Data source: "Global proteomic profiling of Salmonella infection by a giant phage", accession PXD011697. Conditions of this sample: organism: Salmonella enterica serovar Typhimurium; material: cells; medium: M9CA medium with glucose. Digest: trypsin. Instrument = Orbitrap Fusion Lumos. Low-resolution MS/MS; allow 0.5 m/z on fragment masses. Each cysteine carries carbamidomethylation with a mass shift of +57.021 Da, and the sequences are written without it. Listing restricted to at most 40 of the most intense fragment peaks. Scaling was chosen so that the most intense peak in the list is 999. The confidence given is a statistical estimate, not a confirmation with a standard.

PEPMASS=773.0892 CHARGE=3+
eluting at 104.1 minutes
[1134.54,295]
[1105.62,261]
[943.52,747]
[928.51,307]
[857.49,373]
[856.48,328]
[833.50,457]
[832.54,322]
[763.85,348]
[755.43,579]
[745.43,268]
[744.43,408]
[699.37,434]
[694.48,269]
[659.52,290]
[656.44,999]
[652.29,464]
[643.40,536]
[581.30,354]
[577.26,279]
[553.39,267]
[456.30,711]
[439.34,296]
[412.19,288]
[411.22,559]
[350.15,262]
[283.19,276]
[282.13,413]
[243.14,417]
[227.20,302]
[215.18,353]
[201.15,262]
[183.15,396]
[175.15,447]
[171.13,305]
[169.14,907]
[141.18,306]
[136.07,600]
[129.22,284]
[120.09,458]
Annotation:
y1 175.15
y4 456.30
y6 656.44
y7 755.43
y8 856.48
y9 943.52
b7 744.43
b8 857.49
b9 928.51
b12++ 652.29
y4-NH3 439.34
b2-H2O 243.14
b12-H2O++ 643.40
imm. Y 136.07
Best match: YPLSLAVIACNTASTVSLPALR (90%)
PTMs: only the fixed ones; Theoretical neutral mass: 2316.2512 Da; Error: -2.3 ppm; Share of listed intensity explained: 44%; Bonds covered: 10 of 21; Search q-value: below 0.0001; Order not shown by the fragments: Y1-V7, C10-T12, S17-L18, P19-L21